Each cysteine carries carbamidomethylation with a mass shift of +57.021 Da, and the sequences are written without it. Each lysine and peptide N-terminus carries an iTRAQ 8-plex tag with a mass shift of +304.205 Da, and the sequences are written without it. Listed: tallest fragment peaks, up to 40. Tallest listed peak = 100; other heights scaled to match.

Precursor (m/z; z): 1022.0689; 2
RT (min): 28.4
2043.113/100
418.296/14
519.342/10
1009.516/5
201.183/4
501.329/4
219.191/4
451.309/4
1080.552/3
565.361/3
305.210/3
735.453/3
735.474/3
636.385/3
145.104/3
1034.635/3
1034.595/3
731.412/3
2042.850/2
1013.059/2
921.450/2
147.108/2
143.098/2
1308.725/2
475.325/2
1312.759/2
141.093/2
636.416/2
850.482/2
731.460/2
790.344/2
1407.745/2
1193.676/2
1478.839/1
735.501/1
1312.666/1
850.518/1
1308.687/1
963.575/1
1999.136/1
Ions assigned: {"451.309": "y1", "565.361": "y2", "735.474": "y4", "850.482": "y5", "963.575": "y6", "1034.595": "y7", "418.296": "b1", "519.342": "b2", "731.412": "b4", "1009.516": "b6", "1080.552": "b7", "1308.687": "b9", "1407.745": "b10", "501.329": "b2-H2O", "1013.059": "precursor-H2O(2+)", "2043.113": "precursor"}
Best candidate: LTPDYDALDVANK (near certain, 99%)
Mass error: +4.3 ppm | Bond coverage: 10 of 12 | Observed mass: 2042.123 Da

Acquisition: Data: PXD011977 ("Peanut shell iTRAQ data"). Source organism: Arachis hypogaea. Experimental condition: run type: fraction series; material: shell; extract: high-pH reversed-phase peptide fraction; itraq channels: mixed treatment conditions. enzyme=trypsin. Instrument: TripleTOF 5600.